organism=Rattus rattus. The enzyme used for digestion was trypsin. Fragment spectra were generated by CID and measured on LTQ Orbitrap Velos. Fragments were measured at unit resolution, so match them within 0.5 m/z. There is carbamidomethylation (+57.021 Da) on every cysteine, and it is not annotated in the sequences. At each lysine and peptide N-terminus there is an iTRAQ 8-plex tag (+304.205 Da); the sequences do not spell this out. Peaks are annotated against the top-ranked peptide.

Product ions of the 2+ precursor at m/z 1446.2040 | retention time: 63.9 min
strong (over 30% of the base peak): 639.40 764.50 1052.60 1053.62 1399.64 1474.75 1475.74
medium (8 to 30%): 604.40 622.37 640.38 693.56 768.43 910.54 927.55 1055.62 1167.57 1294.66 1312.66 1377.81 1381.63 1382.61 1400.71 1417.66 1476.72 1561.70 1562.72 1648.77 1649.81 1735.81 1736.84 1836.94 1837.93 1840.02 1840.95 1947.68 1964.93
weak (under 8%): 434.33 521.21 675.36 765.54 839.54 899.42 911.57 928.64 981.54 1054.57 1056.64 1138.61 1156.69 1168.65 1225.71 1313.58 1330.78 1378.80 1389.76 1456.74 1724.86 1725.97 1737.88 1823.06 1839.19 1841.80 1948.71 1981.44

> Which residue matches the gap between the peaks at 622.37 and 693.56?
The observed gap, 71.19, agrees with the residue mass of alanine (A), 71.04.

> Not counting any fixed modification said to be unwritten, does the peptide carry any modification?
No modification to report.

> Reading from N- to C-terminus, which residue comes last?
Arginine [R].

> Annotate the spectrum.
y5: 639.40
y6 +E: 768.43
y7 +A: 839.54
y8 +A: 910.54
y9 +A: 981.54
y10 +A: 1052.60
y11 +D: 1167.57
y13 +PI: 1377.81
y14 +P: 1474.75
y15 +S: 1561.70
y16 +S: 1648.77
y17 +S: 1735.81
y18 +T: 1836.94
y19 +Q: 1964.93
b1 +E: 434.33
b2 +S: 521.21
b3 +T: 622.37
b4 +A: 693.56
b5 +A: 764.50
b6 +Y: 927.55
b7 +Q: 1055.62
b8 +T: 1156.69
b10 +SS: 1330.78
b11 +S: 1417.66
b14 +PPI: 1724.86
b15 +D: 1840.02
y14-H2O: 1456.74
b3-H2O: 604.40
b4-H2O: 675.36
b8-H2O: 1138.61
b9-H2O: 1225.71
b10-H2O: 1312.66
b11-H2O: 1399.64
b15-NH3: 1823.06
a6: 899.42
a11: 1389.76
y5 iso1: 640.38
b5 iso1: 765.54
y8 iso1: 911.57
b6 iso1: 928.64
y10 iso1: 1053.62
b7 iso1: 1056.64
y11 iso1: 1168.65
y13 iso1: 1378.80
y14 iso1: 1475.74
y15 iso1: 1562.72
y16 iso1: 1649.81
b14 iso1: 1725.97
y17 iso1: 1736.84
y18 iso1: 1837.93
b15 iso1: 1840.95

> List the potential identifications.
ESTAAYQTSSSPPIDAAAAEPYGFR
Certainty: confident

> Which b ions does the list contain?
b1, b2, b3, b4, b5, b6, b7, b8, b10, b11, b14 and b15.

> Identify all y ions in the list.
y5, y6, y7, y8, y9, y10, y11, y13, y14, y15, y16, y17, y18 and y19.

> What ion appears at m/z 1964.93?
The identity of the m/z 1964.93 peak is y19: the last 19 residues (QTSSSPPIDAAAAEPYGFR), charge 1+.